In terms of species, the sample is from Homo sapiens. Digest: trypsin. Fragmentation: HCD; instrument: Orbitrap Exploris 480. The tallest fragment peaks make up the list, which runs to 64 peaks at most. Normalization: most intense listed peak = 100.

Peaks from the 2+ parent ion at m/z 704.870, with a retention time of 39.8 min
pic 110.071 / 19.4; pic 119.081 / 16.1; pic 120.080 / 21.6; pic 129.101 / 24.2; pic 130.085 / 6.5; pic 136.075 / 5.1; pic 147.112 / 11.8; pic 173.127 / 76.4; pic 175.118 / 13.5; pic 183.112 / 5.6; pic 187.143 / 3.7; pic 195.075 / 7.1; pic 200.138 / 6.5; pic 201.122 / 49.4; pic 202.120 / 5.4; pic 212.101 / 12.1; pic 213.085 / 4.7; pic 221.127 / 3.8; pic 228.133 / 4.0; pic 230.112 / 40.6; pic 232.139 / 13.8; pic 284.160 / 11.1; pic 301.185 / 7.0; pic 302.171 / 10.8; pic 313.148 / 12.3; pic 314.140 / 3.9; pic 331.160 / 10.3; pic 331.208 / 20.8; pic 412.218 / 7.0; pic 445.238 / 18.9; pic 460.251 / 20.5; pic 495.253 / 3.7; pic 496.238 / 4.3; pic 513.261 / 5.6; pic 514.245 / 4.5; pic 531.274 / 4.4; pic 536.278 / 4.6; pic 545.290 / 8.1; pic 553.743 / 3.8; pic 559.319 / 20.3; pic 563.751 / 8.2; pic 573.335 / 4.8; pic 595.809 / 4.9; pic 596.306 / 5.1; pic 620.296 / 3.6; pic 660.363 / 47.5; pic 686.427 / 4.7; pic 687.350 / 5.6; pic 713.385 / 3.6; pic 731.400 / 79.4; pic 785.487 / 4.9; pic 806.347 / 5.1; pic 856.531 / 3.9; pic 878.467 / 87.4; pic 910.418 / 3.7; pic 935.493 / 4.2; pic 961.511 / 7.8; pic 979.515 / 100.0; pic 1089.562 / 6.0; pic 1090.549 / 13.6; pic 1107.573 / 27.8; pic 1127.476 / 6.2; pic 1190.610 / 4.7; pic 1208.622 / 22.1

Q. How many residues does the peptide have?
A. Length: 13 residues.

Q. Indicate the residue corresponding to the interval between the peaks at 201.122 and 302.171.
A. Taking the difference yields 101.049, in agreement with threonine (T), residue mass 101.048.

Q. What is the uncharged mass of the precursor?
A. 1407.725 Da, where the mass equals 2 times (m/z − 1.00728).

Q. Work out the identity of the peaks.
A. 175.118 = y1, 232.139 = y2, 331.208 = y3, 460.251 = y4, 559.319 = y5, 660.363 = y6, 731.400 = y7, 878.467 = y8, 979.515 = y9, 1107.573 = y10, 1208.622 = y11, 201.122 = b2, 302.171 = b3, 531.274 = b5, 713.385 = y7-H2O, 961.511 = y9-H2O, 1089.562 = y10-H2O, 1090.549 = y10-NH3, 545.290 = y10-H2O++, 1190.610 = y11-H2O, 595.809 = y11-H2O++, 596.306 = y11-NH3++, 183.112 = b2-H2O, 284.160 = b3-H2O, 412.218 = b4-H2O, 513.261 = b5-H2O, 514.245 = b5-NH3, 173.127 = a2, 212.101 = internal TQ-H2O, 230.112 = internal TQ, 313.148 = internal TQT-H2O, 331.160 = internal TQT, 120.080 = Imm-F

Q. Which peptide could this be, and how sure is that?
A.
* SLTQTFATVEVGR - confident, 99%

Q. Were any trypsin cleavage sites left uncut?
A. It has none.

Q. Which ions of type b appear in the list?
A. b2, b3 and b5.

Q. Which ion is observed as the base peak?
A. m/z 979.515: y9, the last 9 residues (TFATVEVGR), charge 1+.

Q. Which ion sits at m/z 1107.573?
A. For m/z 1107.573, the assignment is y10: the last 10 residues (QTFATVEVGR), charge 1+.